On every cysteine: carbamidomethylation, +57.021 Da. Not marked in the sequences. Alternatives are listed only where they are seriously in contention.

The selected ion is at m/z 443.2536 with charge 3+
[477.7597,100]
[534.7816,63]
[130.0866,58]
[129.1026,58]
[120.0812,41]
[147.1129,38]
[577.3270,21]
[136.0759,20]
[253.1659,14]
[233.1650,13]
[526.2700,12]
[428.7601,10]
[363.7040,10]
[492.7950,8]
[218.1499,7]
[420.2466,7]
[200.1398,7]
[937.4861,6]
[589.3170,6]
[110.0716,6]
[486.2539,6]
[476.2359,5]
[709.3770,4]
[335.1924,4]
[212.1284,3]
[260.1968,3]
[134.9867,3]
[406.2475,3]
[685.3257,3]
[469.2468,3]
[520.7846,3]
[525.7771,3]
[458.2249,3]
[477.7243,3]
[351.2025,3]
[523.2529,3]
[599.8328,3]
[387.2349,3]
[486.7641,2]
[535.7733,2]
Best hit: IRENRGLDNLK
Assignment confidence: 99%
Modifications: none | Elemental formula: C55H98N20O18 | Theoretical neutral mass: 1326.7368 Da | Mass error: +1.6 ppm | Explained intensity: 67% | Bond coverage: 6 of 10 | Species: Mus musculus | Precursor neutral mass: 1326.739 Da | Order not shown by the fragments: I1-R5
Ions assigned:
[477.7597,100] b8++
[534.7816,63] b9++
[130.0866,58] y1-NH3
[129.1026,58] y1-H2O
[120.0812,41] ?
[147.1129,38] y1
[577.3270,21] ?
[136.0759,20] ?
[253.1659,14] b2-NH3
[233.1650,13] ?
[526.2700,12] b9-NH3++
[428.7601,10] ?
[363.7040,10] b6++
[492.7950,8] ?
[218.1499,7] ?
[420.2466,7] b7++
[200.1398,7] ?
[937.4861,6] b8-NH3
[589.3170,6] ?
[110.0716,6] ?
[486.2539,6] ?
[476.2359,5] ?
[709.3770,4] b6-NH3
[335.1924,4] b5++
[212.1284,3] ?
[260.1968,3] y2
[134.9867,3] ?
[406.2475,3] ?
[685.3257,3] ?
[469.2468,3] b8-NH3++
[520.7846,3] ?
[525.7771,3] b9-H2O++
[458.2249,3] ?
[477.7243,3] ?
[351.2025,3] ?
[523.2529,3] ?
[599.8328,3] ?
[387.2349,3] ?
[486.7641,2] ?
[535.7733,2] ?

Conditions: Source species: Mus musculus. Recorded for this sample: treatment: germ-free. Digested with trypsin. Fragmented using HCD.